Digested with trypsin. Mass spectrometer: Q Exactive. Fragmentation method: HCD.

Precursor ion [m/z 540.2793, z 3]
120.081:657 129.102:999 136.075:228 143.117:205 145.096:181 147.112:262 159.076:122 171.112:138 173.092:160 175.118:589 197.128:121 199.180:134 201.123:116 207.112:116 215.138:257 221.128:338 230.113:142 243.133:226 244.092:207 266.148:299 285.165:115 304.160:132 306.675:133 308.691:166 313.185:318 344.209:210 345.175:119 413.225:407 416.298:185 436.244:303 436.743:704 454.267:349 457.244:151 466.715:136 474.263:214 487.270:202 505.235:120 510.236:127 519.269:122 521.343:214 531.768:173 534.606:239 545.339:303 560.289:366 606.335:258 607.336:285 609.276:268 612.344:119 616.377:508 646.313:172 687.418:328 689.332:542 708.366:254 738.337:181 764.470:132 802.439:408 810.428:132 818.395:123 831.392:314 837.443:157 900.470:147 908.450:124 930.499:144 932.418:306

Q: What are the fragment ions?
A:
- 120.081: imm. F
- 175.118: y1
- 689.332: b5
- 616.377: y5
- 802.439: y7
- 413.225: b3
- 560.289: b4
- 687.418: y6
- 932.418: b7
- 545.339: y4
- 534.606: precursor-NH3^3
- 344.209: y6^2
- 416.298: y3
- 308.691: y5^2
- 457.244: y8-NH3^2
- 930.499: y8
- 466.715: b7^2
- 345.175: b5^2
- 207.112: b3^2
- 285.165: b2

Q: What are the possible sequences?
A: RQQFEQDAAEIKR (confidence 0.99)

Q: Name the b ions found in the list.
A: b2, b3, b4, b5 and b7.

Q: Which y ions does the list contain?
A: y1, y3, y4, y5, y6, y7 and y8.

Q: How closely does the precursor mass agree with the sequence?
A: The computed m/z is 540.2814; the error is therefore -3.9 ppm.

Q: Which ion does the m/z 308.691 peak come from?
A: The peak at m/z 308.691 is assigned to y5^2, which represents the last 5 residues (AEIKR), charge 2+.